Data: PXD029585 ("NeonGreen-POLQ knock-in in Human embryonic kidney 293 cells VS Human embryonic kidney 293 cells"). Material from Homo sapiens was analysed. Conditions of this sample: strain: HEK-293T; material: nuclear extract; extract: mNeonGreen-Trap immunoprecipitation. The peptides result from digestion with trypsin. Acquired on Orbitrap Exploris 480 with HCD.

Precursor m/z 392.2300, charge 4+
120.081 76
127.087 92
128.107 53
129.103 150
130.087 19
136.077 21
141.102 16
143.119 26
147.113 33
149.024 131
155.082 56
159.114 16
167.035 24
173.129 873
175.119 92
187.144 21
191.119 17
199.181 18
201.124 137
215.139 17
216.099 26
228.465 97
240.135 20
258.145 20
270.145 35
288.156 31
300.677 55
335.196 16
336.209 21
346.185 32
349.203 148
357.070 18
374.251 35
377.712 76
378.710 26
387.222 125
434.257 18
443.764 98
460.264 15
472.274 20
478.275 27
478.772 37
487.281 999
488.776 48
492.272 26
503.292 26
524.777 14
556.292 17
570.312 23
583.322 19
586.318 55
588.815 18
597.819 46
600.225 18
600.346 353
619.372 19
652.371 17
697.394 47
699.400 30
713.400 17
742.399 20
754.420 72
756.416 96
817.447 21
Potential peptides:
* LSQKELLGPPEAKR - firm, 99%
Modified residues: none
Bond coverage: 10 of 13
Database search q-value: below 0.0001
Source protein: Kinesin-like protein KIF22 (KIF22, Q14807)
Residues: 388-401
Taxon: Homo sapiens
Precursor neutral mass: 1564.891 Da
Order taken from the database: L1-S2, K4-E5, A12-K13
Annotation: 127.087: GP-CO internal; 155.082: GP internal; 173.129: a2; 175.119: y1; 201.124: b2; 216.099: SQ internal; 240.135: KE-H2O internal; 258.145: KE internal; 300.677: y5(2+); 349.203: y6(2+); 374.251: y3; 377.712: y7(2+); 434.257: y8(2+); 503.292: y4; 583.322: y5-NH3; 586.318: b5; 600.346: y5; 619.372: y11(2+); 697.394: y6; 699.400: b6; 754.420: y7